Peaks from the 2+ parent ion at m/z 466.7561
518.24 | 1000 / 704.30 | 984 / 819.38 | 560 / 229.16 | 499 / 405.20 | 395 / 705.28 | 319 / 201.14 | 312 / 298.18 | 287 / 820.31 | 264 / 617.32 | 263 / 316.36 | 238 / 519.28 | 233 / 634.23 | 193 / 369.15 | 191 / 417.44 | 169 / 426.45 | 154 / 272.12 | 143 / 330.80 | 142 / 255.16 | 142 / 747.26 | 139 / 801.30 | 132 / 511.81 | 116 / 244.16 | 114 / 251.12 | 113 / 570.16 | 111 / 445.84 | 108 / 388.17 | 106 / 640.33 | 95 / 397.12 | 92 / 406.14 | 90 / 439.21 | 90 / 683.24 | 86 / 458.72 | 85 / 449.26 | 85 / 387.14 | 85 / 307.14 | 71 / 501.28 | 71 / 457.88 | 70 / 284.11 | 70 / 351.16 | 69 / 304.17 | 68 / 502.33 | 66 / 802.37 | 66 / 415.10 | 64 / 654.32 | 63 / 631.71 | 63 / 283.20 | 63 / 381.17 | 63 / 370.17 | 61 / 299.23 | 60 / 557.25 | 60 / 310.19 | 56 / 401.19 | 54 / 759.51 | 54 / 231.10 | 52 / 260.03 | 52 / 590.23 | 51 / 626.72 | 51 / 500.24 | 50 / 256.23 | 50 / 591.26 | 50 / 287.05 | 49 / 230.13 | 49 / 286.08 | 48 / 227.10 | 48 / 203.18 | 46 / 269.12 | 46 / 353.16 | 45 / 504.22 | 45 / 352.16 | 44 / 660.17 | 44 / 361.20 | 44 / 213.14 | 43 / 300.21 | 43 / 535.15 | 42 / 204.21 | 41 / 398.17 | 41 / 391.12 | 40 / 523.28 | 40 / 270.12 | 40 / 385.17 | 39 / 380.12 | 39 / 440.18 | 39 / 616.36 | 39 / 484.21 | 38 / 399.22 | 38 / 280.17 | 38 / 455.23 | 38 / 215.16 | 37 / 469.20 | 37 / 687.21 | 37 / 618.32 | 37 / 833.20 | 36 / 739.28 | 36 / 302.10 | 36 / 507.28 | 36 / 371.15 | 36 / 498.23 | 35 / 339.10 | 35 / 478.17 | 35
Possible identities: {"LDSVITER": "99%"}
Mods: none
Elemental formula: C39H69N11O15
Calculated mass: 931.4975 Da
Intensity explained: 51%
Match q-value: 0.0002
Protein match: Uncharacterized protein YhzB (yhzB, O31588)
Residues: 5-12
Identified fragments: {"a2": 201.14, "b2": 229.16, "y2-H2O": 286.08, "y2-NH3": 287.05, "b3-H2O": 298.18, "y2": 304.17, "y3-H2O or a4": 387.14, "y3-NH3": 388.17, "b4-H2O": 397.12, "y3": 405.20, "y3 iso1": 406.14, "b4": 415.10, "y4": 518.24, "y4 iso1": 519.28, "y5": 617.32, "y5 iso1": 618.32, "y6": 704.30, "y6 iso1": 705.28, "y7": 819.38, "y7 iso1": 820.31}

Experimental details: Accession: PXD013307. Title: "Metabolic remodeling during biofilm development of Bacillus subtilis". The sample was sourced from Bacillus subtilis subsp. subtilis NCIB 3610 = ATCC 6051 = DSM 10. Sample details: strain: NCIB 3610; material: pellicle biofilm cells; time: 32 h. Enzymatic digestion was performed using trypsin. MS/MS fragmentation: HCD. Fragment tolerance: 0.5 m/z.